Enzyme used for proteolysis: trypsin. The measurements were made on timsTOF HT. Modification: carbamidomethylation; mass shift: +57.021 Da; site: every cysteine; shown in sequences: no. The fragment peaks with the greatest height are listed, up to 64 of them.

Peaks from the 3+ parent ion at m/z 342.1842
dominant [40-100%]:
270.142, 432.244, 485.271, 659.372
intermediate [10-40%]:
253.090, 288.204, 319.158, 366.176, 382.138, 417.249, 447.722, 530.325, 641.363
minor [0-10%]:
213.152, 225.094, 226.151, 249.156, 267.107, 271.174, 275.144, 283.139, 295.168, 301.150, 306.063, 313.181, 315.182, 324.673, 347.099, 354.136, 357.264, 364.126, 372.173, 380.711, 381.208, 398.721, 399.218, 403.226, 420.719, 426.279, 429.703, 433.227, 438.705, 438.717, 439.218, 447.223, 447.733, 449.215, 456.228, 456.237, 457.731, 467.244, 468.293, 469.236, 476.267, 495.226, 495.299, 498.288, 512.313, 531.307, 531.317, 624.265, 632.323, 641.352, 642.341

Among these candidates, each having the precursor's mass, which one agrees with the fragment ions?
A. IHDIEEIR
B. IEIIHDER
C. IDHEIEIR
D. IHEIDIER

IDHEIEIR, option C. b and y ions that find a matching peak: 5 for A, 1 for B, 8 for C and 2 for D.

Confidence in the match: 0.99
Explained peaks:
659.372 y5
530.325 y4
288.204 y2
382.138 int DHE
366.176 b3
641.363 y5-18
417.249 y3
447.722 y7-17^2
456.228 y7^2
271.174 y2-17
495.226 b4
398.721 y6^2
512.313 y4-18
447.223 y7-18^2
364.126 int DHE-18
642.341 y5-17